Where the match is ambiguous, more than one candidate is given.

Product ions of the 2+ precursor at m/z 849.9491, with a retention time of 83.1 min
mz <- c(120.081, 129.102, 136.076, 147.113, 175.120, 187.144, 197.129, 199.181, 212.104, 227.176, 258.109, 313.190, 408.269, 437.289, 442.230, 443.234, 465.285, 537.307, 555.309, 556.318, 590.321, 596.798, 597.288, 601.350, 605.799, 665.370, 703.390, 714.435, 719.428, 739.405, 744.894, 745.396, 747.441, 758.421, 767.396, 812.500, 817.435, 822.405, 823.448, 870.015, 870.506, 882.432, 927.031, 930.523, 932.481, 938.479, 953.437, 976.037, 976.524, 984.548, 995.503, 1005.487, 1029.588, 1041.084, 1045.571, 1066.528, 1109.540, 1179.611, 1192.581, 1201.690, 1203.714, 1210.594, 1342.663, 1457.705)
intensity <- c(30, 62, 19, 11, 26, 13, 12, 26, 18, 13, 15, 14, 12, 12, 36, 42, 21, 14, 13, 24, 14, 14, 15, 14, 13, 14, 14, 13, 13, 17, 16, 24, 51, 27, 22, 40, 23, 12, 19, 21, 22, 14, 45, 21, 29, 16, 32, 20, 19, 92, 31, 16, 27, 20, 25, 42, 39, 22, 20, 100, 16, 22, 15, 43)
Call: IKDYLLMEEEFIR
Match probability: 0.98
Modifications: none; Precursor mass error: +8.1 ppm; Explained intensity: 14%; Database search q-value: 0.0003; Species: Homo sapiens; Measured neutral mass: 1697.884 Da
Peaks accounted for: 175.120 y1, 822.405 y6, 953.437 y7, 1066.528 y8, 1179.611 y9, 1457.705 y11, 120.081 immonium F, 136.076 immonium Y

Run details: Taxonomy: Homo sapiens. The sample: material: anti-Flag immunoprecipitate from whole-cell lysate; extract: Flag affinity pull-down, SDS-PAGE gel bands. Digestion: trypsin. Peptides were fragmented with HCD and the spectra were recorded on Q Exactive HF.